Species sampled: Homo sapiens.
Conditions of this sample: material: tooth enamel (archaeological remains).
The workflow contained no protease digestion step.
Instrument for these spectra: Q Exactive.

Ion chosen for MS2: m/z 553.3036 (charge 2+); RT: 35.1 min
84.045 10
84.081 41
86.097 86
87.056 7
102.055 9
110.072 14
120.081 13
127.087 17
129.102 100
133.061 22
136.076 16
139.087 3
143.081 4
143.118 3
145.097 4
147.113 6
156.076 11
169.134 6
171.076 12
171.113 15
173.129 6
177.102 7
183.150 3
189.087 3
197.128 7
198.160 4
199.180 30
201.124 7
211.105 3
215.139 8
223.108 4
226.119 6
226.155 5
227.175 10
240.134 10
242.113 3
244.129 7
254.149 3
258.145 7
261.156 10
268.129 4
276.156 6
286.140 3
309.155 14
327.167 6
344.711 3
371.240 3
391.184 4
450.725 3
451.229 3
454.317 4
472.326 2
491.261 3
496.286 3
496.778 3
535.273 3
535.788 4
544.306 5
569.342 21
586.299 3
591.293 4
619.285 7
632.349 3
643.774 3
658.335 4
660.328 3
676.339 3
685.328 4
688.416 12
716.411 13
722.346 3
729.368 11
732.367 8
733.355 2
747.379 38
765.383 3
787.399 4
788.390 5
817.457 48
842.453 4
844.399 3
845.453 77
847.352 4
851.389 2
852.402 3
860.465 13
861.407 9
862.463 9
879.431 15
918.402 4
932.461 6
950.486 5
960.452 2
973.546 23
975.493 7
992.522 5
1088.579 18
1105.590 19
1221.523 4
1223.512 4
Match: LLARDFEKN (0.99)
Mods: none; Theoretical neutral mass: 1104.5928 Da; Precursor mass error: -0.1 ppm; Taxon: Homo sapiens; Precursor neutral mass: 1104.593 Da
Fragment assignments:
133.06  y1 +N
261.16  y2 +K
879.43  y7
992.52  y8 +L
227.18  b2 +LL
454.32  b4 +AR
569.34  b5 +D
716.41  b6 +F
845.45  b7 +E
973.55  b8 +K
244.13  y2-NH3
975.49  y8-NH3
199.18  a2
688.42  a6
817.46  a7
84.05  E-H2O immonium
84.08  K-NH3 immonium
86.10  L/I immonium
87.06  N immonium
102.06  E immonium
120.08  F immonium